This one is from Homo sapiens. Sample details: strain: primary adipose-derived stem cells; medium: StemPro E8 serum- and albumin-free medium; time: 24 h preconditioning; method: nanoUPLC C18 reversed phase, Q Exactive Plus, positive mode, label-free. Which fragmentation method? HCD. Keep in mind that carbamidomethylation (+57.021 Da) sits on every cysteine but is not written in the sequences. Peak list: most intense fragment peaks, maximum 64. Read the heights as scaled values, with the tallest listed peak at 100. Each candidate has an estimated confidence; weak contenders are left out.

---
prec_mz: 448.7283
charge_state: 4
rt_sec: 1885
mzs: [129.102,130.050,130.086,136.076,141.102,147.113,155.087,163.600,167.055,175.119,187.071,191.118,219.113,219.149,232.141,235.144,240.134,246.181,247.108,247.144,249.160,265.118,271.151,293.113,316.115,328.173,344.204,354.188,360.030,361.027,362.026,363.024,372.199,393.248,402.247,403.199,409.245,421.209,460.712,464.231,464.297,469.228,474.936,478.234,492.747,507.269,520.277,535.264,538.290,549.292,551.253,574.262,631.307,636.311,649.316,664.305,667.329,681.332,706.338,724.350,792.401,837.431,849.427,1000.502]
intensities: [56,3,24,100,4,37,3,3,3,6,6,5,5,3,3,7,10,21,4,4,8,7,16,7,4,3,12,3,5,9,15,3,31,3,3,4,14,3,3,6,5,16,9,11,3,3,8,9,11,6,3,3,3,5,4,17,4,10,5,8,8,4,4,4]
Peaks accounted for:
y1-H2O	129.102
y1-NH3	130.086
Y immonium	136.076
y1	147.113
internal-GE	187.071
y2	246.181
internal-TY-H2O	247.108
internal-TY	265.118
b2	271.151
internal-YE	293.113
internal-GEE	316.115
a3	344.204
b3-H2O	354.188
b3	372.199
internal-YEK-H2O	403.199
y3	409.245
internal-YEK	421.209
b7-H2O^2	469.228
b7^2	478.234
a4	507.269
y4-H2O	520.277
b4	535.264
y4	538.290
a5	636.311
y5-H2O	649.316
b5	664.305
y5	667.329
y6-H2O	706.338
y6	724.350
b6	792.401
y7	837.431
y8	1000.502
Sequences that fit:
- RNTYEKYLGEEYVK	confident
Explained intensity: 74%
Protein: Serotransferrin (TF, P02787)
Location: 663-676